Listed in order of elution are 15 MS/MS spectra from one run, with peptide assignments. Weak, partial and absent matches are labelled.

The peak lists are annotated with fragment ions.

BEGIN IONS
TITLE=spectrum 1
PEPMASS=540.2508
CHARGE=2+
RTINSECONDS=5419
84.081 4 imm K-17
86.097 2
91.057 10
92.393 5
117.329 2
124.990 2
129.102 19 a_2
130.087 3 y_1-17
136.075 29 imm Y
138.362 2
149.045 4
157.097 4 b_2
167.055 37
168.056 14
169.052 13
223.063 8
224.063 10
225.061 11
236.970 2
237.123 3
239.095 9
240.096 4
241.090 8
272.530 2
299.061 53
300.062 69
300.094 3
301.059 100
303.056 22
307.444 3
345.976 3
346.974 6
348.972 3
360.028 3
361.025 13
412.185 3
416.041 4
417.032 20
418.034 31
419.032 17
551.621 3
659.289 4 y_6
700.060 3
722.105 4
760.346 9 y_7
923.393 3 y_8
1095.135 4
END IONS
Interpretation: GVYTC[+57.0215]GAHSK
Probability correct: 55%

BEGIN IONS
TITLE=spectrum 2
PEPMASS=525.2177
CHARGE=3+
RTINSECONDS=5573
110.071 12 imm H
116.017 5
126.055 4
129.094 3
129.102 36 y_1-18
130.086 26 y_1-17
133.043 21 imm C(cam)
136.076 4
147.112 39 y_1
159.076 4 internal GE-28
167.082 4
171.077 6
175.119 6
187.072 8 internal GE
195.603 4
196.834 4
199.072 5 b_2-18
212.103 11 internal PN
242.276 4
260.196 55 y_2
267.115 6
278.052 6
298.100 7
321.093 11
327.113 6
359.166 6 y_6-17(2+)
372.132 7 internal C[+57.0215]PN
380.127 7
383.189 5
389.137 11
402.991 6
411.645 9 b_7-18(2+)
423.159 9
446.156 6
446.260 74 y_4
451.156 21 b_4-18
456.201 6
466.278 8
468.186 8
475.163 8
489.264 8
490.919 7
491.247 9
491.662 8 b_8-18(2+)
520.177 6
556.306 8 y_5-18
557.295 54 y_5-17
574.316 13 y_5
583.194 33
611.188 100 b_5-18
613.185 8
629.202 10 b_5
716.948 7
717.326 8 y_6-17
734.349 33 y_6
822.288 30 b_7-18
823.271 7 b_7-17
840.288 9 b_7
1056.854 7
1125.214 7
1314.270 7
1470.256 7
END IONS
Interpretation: ESDHC[+57.0215]PNC[+57.0215]QGELK
Probability correct: 99%
Calculated monoisotopic mass: 1572.6297 Da

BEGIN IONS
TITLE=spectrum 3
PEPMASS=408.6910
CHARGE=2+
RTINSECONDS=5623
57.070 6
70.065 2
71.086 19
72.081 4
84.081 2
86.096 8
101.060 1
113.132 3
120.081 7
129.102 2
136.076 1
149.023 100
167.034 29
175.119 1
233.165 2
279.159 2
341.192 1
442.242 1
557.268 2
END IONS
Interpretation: no reliable match

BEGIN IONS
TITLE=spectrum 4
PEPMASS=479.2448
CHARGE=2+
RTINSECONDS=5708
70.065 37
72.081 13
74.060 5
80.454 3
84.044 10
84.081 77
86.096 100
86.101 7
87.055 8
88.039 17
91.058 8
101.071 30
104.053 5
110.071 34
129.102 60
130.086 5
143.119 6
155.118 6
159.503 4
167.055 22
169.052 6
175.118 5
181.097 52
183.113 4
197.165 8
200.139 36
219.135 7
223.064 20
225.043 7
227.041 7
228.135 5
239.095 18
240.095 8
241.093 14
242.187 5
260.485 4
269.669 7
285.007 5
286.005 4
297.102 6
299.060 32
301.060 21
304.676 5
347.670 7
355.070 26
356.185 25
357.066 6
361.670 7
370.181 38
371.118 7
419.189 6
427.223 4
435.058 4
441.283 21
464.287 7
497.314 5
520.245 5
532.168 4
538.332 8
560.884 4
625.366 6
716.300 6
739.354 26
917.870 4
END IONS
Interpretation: no confident match

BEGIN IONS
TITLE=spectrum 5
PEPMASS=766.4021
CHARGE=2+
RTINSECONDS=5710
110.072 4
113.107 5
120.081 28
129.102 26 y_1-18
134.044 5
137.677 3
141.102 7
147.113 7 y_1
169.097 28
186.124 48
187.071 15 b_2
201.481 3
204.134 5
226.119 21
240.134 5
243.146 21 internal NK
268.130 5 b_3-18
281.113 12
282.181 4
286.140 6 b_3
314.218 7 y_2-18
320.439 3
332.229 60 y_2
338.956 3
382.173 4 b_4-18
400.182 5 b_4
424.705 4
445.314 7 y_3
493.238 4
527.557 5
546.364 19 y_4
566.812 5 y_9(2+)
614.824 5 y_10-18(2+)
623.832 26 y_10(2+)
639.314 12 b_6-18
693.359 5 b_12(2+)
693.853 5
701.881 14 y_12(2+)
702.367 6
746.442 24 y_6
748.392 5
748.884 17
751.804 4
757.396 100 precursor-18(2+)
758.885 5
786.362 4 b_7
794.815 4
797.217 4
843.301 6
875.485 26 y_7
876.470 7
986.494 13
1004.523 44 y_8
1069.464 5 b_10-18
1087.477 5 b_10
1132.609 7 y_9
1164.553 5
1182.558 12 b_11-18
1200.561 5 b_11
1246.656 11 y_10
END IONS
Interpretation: EGVNKEEAETIK[+57.0215]K
Probability correct: 70%

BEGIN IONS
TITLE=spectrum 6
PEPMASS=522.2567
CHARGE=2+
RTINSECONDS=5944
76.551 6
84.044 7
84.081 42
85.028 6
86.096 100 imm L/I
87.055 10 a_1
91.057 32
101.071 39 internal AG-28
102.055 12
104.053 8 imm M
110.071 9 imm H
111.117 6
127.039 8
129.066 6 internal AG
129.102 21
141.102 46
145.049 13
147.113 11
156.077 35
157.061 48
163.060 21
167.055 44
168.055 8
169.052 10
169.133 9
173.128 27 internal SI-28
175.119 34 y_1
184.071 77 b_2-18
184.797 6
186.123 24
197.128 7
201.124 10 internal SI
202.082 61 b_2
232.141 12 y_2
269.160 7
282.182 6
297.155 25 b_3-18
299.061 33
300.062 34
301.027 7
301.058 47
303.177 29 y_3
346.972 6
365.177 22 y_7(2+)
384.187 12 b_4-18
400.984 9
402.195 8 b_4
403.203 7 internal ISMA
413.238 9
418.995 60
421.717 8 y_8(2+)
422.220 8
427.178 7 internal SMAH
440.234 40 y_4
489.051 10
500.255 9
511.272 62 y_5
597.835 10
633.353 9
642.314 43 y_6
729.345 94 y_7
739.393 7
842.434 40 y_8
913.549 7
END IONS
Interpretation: [+57.0215]-GSISMAHAGR
Probability correct: 35%
Lower-ranked matches: [+57.0215]-GSLSMAHAGR [35%]

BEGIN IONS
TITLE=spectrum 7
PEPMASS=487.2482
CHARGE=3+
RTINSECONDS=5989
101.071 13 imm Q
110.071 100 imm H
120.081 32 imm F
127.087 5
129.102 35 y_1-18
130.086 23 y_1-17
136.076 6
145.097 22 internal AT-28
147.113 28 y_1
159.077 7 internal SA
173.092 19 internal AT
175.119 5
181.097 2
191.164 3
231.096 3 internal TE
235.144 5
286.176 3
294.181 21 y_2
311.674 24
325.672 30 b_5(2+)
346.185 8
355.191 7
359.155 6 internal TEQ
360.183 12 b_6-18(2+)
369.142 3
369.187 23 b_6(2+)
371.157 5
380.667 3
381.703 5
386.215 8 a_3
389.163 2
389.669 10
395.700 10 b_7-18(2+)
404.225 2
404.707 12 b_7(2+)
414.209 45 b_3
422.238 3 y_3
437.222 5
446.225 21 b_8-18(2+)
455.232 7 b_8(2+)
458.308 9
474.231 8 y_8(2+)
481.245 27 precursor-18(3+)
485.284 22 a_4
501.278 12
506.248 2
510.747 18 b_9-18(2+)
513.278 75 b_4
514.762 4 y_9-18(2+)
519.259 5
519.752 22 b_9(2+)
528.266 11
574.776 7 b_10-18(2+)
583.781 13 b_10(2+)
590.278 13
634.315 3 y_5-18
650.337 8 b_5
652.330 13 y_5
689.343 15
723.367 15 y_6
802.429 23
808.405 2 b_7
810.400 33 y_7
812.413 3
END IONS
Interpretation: [+57.0215]-RAEVHSATEQFK
Probability correct: 65%
Lower-ranked matches: RAE[+57.0215]VHSATEQFK [10%]

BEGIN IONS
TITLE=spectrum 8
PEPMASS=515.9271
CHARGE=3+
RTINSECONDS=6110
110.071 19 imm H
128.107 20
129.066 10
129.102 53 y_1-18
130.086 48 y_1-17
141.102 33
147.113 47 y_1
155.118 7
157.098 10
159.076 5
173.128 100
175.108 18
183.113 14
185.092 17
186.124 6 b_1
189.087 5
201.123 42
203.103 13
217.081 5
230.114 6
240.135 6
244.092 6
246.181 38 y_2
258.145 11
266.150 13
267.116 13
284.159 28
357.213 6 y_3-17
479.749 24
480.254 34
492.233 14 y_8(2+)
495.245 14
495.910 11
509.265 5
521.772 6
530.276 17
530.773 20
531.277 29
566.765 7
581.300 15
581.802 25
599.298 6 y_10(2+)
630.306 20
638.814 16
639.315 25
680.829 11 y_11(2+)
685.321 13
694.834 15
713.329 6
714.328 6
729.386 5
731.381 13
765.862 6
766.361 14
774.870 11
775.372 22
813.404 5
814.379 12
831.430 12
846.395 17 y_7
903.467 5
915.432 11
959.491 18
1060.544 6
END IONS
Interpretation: [+57.0215]-KYTIHDENNQVK
Probability correct: 60%
Lower-ranked matches: K[+57.0215]YTIHDENNQVK [30%]

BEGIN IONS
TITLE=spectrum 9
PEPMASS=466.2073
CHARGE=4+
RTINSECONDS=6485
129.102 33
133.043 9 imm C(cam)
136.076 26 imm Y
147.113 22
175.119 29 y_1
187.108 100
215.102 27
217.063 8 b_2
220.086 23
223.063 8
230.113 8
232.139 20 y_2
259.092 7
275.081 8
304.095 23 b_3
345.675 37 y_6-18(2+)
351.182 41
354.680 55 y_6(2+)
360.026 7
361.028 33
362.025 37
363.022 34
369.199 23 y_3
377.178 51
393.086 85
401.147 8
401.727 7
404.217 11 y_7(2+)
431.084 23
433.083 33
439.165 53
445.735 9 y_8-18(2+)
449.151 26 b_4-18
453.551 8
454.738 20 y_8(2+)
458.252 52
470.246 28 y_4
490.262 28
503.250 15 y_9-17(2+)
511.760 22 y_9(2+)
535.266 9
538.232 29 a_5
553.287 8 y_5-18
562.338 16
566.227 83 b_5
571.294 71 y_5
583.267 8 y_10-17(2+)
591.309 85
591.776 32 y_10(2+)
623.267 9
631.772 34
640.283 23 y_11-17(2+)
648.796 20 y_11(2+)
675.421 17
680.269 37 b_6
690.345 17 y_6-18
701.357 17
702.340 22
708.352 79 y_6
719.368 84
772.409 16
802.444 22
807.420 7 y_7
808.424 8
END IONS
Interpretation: M[+15.9949]S[-18.0106]SYVNC[+57.0215]NTVHTTHGR
Probability correct: 55%
Lower-ranked matches: M[+15.9949]SS[-18.0106]YVNC[+57.0215]NTVHTTHGR [35%]

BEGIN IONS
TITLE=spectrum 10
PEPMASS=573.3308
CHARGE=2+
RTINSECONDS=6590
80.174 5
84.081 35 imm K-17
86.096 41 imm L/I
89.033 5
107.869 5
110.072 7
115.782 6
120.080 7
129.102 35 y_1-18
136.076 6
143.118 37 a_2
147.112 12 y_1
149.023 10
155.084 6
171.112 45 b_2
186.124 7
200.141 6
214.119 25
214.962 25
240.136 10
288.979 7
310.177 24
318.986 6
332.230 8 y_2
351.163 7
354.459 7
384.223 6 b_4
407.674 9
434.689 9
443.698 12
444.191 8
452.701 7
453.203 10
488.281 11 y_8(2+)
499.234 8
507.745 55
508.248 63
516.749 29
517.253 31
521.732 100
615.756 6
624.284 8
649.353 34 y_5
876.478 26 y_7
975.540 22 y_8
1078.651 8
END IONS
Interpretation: AVVNISTEK[+57.0215]K
Probability correct: 70%

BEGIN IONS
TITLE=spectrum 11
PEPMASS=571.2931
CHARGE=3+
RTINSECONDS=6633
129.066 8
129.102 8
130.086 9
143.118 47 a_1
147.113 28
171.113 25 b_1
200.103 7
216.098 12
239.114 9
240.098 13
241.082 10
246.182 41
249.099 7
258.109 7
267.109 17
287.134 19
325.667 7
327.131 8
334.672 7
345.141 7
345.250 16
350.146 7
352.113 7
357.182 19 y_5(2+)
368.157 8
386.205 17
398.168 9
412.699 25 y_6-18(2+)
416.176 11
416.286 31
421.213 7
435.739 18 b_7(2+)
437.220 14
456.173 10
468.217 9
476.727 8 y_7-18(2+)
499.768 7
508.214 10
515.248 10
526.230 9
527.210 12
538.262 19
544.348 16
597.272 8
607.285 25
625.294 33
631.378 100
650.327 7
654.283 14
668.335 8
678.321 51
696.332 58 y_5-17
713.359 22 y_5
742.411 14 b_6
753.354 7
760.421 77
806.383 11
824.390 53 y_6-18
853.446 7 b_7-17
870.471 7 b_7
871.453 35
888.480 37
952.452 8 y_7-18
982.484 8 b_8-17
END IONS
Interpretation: [+57.0215]-LAKEKDQEEFVYR
Probability correct: 35%

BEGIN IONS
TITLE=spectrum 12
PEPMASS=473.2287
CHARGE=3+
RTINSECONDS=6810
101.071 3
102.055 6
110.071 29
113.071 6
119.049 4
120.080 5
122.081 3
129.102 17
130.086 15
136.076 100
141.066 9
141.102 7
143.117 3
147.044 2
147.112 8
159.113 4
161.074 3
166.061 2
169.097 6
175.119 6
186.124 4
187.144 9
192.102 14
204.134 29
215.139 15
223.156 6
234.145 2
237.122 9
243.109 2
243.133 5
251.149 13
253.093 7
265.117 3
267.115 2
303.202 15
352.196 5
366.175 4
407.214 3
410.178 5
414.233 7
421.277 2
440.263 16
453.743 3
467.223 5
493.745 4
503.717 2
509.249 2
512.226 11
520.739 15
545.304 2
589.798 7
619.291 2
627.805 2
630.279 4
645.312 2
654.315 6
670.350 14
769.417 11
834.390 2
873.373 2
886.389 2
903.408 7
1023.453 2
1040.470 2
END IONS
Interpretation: unidentified

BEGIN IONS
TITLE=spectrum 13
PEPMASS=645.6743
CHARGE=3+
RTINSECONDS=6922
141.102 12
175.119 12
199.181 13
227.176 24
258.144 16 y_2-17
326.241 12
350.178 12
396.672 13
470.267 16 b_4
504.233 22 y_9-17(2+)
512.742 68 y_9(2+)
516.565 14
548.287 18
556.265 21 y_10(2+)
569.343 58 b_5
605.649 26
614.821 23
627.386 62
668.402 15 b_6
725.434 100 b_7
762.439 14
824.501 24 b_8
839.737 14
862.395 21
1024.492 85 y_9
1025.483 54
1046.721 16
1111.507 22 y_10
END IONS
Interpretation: [+57.0215]-KNAVVVGVSPDNAQSHQK
Probability correct: 30%
Lower-ranked matches: K[+57.0215]NAVVVGVSPDNAQSHQK [5%]

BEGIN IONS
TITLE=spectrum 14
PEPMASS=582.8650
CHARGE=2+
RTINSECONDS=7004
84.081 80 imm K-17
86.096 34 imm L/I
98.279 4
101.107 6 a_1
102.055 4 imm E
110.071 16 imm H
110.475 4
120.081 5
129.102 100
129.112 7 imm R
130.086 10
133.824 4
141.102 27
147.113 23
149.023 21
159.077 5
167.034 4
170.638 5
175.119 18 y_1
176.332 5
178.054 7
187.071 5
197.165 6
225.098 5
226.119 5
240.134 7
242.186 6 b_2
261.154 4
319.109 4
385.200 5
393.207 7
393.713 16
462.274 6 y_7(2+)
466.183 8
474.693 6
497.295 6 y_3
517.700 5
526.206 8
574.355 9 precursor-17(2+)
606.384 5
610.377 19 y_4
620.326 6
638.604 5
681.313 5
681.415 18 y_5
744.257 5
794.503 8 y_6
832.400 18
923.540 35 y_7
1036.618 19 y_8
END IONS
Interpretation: KLELALH[+57.0215]KR
Probability correct: 55%
Lower-ranked matches: KLELALHK[+57.0215]R [20%]

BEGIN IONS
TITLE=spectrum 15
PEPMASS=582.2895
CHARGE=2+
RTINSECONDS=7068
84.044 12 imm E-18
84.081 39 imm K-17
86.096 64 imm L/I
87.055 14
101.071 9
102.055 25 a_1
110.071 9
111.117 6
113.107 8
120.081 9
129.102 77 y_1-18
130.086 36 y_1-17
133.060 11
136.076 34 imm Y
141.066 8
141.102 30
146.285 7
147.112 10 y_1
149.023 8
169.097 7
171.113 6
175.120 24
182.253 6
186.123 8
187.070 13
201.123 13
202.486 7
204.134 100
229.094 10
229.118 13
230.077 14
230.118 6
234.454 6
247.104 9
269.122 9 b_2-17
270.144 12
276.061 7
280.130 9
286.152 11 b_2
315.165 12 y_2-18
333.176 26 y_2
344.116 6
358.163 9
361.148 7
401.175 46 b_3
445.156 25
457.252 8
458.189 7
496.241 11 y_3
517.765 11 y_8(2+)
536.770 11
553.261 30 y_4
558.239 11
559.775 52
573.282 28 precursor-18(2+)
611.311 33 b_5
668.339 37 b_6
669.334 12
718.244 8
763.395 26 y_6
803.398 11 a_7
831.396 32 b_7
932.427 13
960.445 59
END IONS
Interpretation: ERDPIGYE[+57.0215]K
Probability correct: 60%
Lower-ranked matches: ERDPIGYEK[+57.0215] [15%]

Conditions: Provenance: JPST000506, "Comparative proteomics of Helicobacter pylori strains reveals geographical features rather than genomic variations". Bacterial cell lysates digested with trypsin, with phosphopeptide analysis; LC-MS/MS on Q Exactive and TripleTOF 5600 instruments. Conditions of this sample: organism: Helicobacter pylori. Enzymatic digestion was performed using trypsin.